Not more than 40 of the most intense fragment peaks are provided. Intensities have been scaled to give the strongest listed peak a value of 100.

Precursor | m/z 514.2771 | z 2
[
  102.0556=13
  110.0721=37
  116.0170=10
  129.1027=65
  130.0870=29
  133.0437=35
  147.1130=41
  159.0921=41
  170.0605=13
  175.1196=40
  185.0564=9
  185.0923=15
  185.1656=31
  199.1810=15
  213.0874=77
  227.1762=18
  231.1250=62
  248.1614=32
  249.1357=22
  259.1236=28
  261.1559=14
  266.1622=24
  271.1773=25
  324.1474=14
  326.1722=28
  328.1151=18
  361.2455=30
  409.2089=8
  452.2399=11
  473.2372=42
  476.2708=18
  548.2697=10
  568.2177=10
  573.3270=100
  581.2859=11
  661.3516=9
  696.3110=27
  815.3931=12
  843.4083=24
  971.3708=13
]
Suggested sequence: VLDVQPDNK, probability 99%
Modifications: none; Formula: C44H74N12O16; Calculated mass: 1026.5346 Da; Intensity explained: 22%; Bond coverage: 4 of 8; Protein match: Restriction endonuclease type IV Mrr domain-containing protein (HMPREF9195_00396, A0AA87TFM8); Protein positions: 189-197
Explained peaks:
129.1027: y1-H2O
473.2372: y4
147.1130: y1
185.1656: a2
130.0870: y1-NH3
261.1559: y2
815.3931: y7

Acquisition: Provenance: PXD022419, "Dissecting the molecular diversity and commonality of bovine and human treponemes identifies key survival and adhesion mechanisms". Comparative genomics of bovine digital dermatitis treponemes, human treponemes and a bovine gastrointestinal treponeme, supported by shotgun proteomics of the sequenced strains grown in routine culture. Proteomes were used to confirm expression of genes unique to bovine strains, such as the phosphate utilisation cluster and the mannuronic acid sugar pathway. The sample: material: cell pellet. Enzymatic digestion was performed using trypsin. Measured on Q Exactive.